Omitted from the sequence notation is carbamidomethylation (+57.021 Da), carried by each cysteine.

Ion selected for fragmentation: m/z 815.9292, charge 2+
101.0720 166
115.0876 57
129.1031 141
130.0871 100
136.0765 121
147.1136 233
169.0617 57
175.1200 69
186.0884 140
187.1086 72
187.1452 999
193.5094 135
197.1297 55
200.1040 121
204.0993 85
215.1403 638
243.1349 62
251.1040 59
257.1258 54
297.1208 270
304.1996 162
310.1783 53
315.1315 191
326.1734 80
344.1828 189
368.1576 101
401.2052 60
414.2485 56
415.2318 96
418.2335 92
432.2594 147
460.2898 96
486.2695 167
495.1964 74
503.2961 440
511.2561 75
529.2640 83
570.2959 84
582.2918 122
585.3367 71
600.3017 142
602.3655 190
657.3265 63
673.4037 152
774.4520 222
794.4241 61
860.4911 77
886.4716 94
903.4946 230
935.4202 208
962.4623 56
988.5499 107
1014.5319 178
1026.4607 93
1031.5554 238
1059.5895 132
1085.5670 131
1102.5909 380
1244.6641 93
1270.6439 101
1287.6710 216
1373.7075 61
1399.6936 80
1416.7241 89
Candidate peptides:
1. TLEGQAQETAVAQ(deam)RK: 0.80
2. TLEGQAQETAVAQR(cit)K: 0.15
Too few site-determining ions to place the modification firmly.
From protein: Protein AHNAK2 (AHNAK2, Q8IVF2); Measured neutral mass: 1629.844 Da
What each peak is under the best match:
101.0720 166 immonium Q
115.0876 57 ?
129.1031 141 y1-H2O
130.0871 100 y1-NH3
136.0765 121 ?
147.1136 233 y1
169.0617 57 ?
175.1200 69 ?
186.0884 140 internal GQ
187.1086 72 ?
187.1452 999 a2
193.5094 135 ?
197.1297 55 b2-H2O
200.1040 121 internal QA
204.0993 85 ?
215.1403 638 b2
243.1349 62 internal LE
251.1040 59 ?
257.1258 54 internal GQA
297.1208 270 internal EGQ-H2O
304.1996 162 ?
310.1783 53 ?
315.1315 191 internal EGQ
326.1734 80 b3-H2O
344.1828 189 b3
368.1576 101 ?
401.2052 60 b4
414.2485 56 y3-H2O
415.2318 96 y3-NH3
418.2335 92 ?
432.2594 147 y3
460.2898 96 ?
486.2695 167 y4-NH3
495.1964 74 ?
503.2961 440 y4
511.2561 75 b5-H2O
529.2640 83 b5
570.2959 84 ?
582.2918 122 b6-H2O
585.3367 71 y5-NH3
600.3017 142 b6
602.3655 190 y5
657.3265 63 ?
673.4037 152 y6
774.4520 222 y7
794.4241 61 ?
860.4911 77 ?
886.4716 94 y8-NH3
903.4946 230 y8
935.4202 208 ?
962.4623 56 ?
988.5499 107 ?
1014.5319 178 y9-NH3
1026.4607 93 ?
1031.5554 238 y9
1059.5895 132 ?
1085.5670 131 y10-NH3
1102.5909 380 y10
1244.6641 93 ?
1270.6439 101 y12-NH3
1287.6710 216 y12
1373.7075 61 ?
1399.6936 80 y13-NH3
1416.7241 89 y13

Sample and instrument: The sample is from Homo sapiens. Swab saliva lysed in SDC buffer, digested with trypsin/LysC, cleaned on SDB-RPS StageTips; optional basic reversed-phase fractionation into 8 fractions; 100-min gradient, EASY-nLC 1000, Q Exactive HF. Sample details: material: saliva; clinical group: healthy; fraction: 7. Digestion was done with trypsin. MS/MS fragmentation: HCD.